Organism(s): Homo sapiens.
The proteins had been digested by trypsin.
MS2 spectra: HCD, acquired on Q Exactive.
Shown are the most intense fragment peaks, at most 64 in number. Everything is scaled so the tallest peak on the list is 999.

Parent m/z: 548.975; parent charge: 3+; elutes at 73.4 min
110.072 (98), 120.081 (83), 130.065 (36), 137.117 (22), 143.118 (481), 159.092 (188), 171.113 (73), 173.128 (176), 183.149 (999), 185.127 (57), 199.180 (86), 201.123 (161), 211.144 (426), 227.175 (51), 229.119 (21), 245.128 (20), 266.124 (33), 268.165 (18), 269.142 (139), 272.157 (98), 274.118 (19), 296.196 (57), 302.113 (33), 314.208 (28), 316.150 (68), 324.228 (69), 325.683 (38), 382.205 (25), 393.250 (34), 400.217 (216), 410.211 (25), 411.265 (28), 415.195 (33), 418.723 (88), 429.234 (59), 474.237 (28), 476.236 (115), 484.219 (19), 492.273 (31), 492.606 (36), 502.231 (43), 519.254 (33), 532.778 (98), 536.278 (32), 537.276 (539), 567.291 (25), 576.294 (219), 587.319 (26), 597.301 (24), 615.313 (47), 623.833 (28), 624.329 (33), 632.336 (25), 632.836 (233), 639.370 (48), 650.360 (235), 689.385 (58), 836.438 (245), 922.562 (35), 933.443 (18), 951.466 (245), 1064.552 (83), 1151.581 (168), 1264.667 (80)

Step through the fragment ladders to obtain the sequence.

The uncharged mass of the precursor at m/z 548.975 (3+) is 1643.903 Da.

We read the y series from the C-terminus, starting from water plus a proton (19.018):
y1 185.127: +166.109 = R(+10.01)
y2 272.157: +87.030 = S
y3 400.217: +128.060 = Q
y4 537.276: +137.059 = H
y5 650.360: +113.084 = L/I
y6 836.438: +186.078 = W
y7 951.466: +115.028 = D
y8 1064.552: +113.086 = L/I
y9 1151.581: +87.029 = S
y10 1264.667: +113.086 = L/I
MH+ - last y ion: 380.24 = residues not identified by this step

From a start of one proton (1.007), the b ions read from the N-terminal end:
b2 171.113: +170.106 = a gap that could be A + V, or G + L/I
b3 268.165: +97.052 = P

Across the two ladders, b 268.165 to the complement of y 1264.667: 113.09 = L/I

These steps get as far as [170.106]PLLSLDWLHQSR[Label:13C(6)15N(4)], leaving the gaps open. Each L may be isoleucine.

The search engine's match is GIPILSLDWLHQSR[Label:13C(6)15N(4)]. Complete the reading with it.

Gap 170.106 -> GI (170.106)
Its calculated mass is 1643.902 Da, and the precursor gives 1643.903.

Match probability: 0.99
Explained peaks: imm(H) = 110.072, a2 = 143.118, imm(W) = 159.092, b2 = 171.113, internal LS-CO = 173.128, internal IP-CO = 183.149, y1 = 185.127, internal IL-CO = 199.180, internal LS = 201.123, internal IP = 211.144, internal IL = 227.175, internal LD = 229.119, internal HQ = 266.124, b3 = 268.165, y4++ = 269.142, y2 = 272.157, internal DW-CO = 274.118, internal ILS-H2O = 296.196, internal DW = 302.113, internal ILS = 314.208, internal SLD = 316.150, internal IPI = 324.228, y5++ = 325.683, y3-H2O = 382.205, y3 = 400.217, y6-NH3++ = 410.211, internal LDW = 415.195, y6++ = 418.723, internal LSLD = 429.234, y7++ = 476.236, y12+++ = 492.273, y12+++ 13C = 492.606, internal SLDW = 502.231, y8++ = 532.778, y4 = 537.276, y9-H2O++ = 567.291, y9++ = 576.294, y10-H2O++ = 623.833, y10-NH3++ = 624.329, y10++ = 632.836, internal PILSLD = 639.370, y5 = 650.360, y11++ = 689.385, y6 = 836.438, y7 = 951.466, y8 = 1064.552, y9 = 1151.581, y10 = 1264.667